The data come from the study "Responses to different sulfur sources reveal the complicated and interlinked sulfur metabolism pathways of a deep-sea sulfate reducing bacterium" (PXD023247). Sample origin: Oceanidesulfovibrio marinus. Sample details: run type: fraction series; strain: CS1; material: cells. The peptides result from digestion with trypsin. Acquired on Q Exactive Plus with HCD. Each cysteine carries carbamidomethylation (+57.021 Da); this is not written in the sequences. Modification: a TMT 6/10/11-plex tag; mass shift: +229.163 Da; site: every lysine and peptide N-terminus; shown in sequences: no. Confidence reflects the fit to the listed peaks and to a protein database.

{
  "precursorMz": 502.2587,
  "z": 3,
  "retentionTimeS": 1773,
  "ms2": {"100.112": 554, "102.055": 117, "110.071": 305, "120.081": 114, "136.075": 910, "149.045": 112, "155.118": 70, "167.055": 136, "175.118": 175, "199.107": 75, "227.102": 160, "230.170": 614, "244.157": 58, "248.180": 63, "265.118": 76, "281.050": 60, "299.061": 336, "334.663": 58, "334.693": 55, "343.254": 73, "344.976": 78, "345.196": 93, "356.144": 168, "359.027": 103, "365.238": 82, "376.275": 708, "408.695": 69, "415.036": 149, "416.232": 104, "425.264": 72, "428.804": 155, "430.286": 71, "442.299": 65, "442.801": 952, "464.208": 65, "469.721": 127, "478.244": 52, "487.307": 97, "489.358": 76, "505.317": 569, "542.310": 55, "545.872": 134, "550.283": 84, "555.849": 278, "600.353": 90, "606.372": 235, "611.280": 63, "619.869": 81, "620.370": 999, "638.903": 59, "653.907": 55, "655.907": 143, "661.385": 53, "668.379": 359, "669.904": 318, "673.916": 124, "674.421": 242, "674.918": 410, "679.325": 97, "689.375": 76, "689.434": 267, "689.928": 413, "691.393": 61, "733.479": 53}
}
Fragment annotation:
ion	m/z
y1	175.12
y4	550.28
y5	679.33
y6++	408.70
b4	542.31
b5	689.38
b7++	478.24
a5	661.39
Imm-E	102.06
Imm-H	110.07
Imm-F	120.08
tag ion	230.17
Putative peptide: PGTGFHEIMMR
Match confidence: 0.60
Competing matches: something else - 0.40
Observed mass: 1503.754 Da